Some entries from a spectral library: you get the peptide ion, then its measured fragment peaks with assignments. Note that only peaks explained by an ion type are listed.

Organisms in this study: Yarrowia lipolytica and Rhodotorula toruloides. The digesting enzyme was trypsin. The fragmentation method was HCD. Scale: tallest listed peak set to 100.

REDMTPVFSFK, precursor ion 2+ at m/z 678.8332
120.0794 (rel. int. 73) = Imm-F
129.1010 (rel. int. 30) = y1-H2O
130.0853 (rel. int. 20) = y1-NH3
147.1112 (rel. int. 47) = y1
294.1799 (rel. int. 60) = y2
365.6617 (rel. int. 12) = b6++
381.2123 (rel. int. 56) = y3
401.1772 (rel. int. 46) = b3
415.1964 (rel. int. 12) = b7++
523.2349 (rel. int. 14) = b9-H2O++
528.2791 (rel. int. 29) = y4
615.2593 (rel. int. 14) = b5-H2O
633.2663 (rel. int. 42) = b5
669.8289 (rel. int. 75) = precursor-H2O++
670.3212 (rel. int. 47) = precursor-NH3++
724.3990 (rel. int. 28) = y6
801.3931 (rel. int. 24) = a7
829.3875 (rel. int. 100) = b7
948.4625 (rel. int. 30) = a8
956.4831 (rel. int. 27) = y8
976.4532 (rel. int. 66) = b8
1045.4760 (rel. int. 43) = b9-H2O
1063.4868 (rel. int. 86) = b9
1182.5553 (rel. int. 33) = y10-H2O
1210.5507 (rel. int. 74) = b10
Posterior probability: 99%

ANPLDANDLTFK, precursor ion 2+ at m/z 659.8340
120.0800 (rel. int. 3) = Imm-F
147.1119 (rel. int. 3) = y1
169.0597 (rel. int. 4) = b2-NH3
183.1480 (rel. int. 12) = internal PL-CO
186.0862 (rel. int. 9) = b2
211.1425 (rel. int. 7) = internal PL
283.1398 (rel. int. 4) = b3
294.1807 (rel. int. 3) = y2
326.1709 (rel. int. 4) = internal PLD
395.2269 (rel. int. 3) = y3
508.3167 (rel. int. 2) = y4
558.2883 (rel. int. 2) = y10-H2O++
567.2942 (rel. int. 100) = y10++
624.3158 (rel. int. 3) = y11++
737.3813 (rel. int. 5) = y6
808.4193 (rel. int. 9) = y7
923.4451 (rel. int. 38) = y8
1036.5249 (rel. int. 14) = y9
1133.5804 (rel. int. 25) = y10
Posterior probability: 99%

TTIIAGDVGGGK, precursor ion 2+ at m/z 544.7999
129.1017 (rel. int. 4) = y1-H2O
130.0855 (rel. int. 8) = y1-NH3
147.1123 (rel. int. 3) = y1
157.0965 (rel. int. 5) = internal VG
175.1069 (rel. int. 15) = a2
185.0913 (rel. int. 14) = b2-H2O
187.1434 (rel. int. 9) = internal TI-CO
199.1798 (rel. int. 15) = internal II-CO
203.1019 (rel. int. 23) = b2
215.1380 (rel. int. 4) = internal TI
227.1745 (rel. int. 7) = internal II
298.1754 (rel. int. 50) = b3-H2O
316.1860 (rel. int. 18) = b3
318.1767 (rel. int. 9) = y4
401.2755 (rel. int. 3) = a4
417.2445 (rel. int. 14) = y5
429.2686 (rel. int. 7) = b4
443.7527 (rel. int. 4) = y10++
532.2698 (rel. int. 3) = y6
589.2926 (rel. int. 44) = y7
660.3292 (rel. int. 100) = y8
773.4125 (rel. int. 86) = y9
886.4955 (rel. int. 43) = y10
Posterior probability: 99%